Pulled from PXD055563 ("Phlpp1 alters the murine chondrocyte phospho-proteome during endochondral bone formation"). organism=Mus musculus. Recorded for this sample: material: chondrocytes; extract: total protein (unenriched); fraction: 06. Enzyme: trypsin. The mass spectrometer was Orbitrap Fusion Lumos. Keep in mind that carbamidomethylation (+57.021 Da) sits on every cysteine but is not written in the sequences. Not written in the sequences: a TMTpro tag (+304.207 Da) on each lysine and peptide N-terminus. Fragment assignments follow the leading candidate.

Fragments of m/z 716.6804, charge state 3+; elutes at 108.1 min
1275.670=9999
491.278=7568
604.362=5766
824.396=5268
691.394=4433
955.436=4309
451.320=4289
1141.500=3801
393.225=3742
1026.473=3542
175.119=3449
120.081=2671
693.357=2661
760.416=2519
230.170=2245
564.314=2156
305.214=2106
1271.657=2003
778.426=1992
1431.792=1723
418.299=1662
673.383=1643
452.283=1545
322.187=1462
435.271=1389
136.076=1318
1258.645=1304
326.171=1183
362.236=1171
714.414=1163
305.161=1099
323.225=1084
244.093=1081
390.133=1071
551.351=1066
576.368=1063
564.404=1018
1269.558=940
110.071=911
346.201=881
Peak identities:
120.081	F immonium
175.119	y1
244.093	int(QD)
305.161	y2-NH3
305.214	intact tag
322.187	y2
362.236	b1
390.133	int(MEE)
435.271	y3
491.278	b2
564.314	y4
576.368	a3
604.362	b3
673.383	b4-H2O
691.394	b4
693.357	y5
760.416	b5-H2O
778.426	b5
824.396	y6
955.436	y7
1026.473	y8
1141.500	y9
1269.558	y10
Proposed sequence: GEISSTQDAMMEEIFR
Est. probability: 99%
Molecular formula: C84[13C]7H147N21[15N]2O32S2 | Theoretical neutral mass: 2147.0199 Da | Matched intensity: 63% | Bonds covered: 15 of 15 | Residues the ladder does not order: none